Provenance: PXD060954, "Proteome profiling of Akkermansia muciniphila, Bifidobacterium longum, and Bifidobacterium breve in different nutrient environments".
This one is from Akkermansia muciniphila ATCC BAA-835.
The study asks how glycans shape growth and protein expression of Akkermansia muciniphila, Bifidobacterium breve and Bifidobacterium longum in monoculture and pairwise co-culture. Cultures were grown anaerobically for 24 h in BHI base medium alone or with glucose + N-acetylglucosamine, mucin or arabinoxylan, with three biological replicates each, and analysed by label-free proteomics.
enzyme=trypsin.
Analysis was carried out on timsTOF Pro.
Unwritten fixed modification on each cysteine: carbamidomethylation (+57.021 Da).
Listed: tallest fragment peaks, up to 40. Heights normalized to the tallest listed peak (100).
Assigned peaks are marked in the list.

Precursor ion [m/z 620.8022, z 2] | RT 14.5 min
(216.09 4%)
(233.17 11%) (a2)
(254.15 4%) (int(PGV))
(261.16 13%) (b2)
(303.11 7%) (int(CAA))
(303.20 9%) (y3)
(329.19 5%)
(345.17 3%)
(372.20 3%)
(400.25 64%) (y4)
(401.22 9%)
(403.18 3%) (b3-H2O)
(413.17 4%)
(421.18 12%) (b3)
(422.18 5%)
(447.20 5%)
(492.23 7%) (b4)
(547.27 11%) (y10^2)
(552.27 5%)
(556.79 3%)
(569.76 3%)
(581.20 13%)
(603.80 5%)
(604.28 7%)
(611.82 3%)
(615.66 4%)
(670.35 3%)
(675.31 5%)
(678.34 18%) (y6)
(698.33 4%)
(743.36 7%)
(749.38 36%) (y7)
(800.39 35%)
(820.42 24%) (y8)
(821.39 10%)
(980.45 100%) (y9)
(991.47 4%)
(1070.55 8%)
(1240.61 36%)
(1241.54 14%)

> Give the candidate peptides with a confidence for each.
FICAAYDPGVK (secure)

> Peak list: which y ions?
y3, y4, y6, y7, y8, y9 and y10.

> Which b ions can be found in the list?
b2, b3 and b4.

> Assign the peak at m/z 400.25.
Peak m/z 400.25 -> y4: the last 4 residues (PGVK), charge 1+.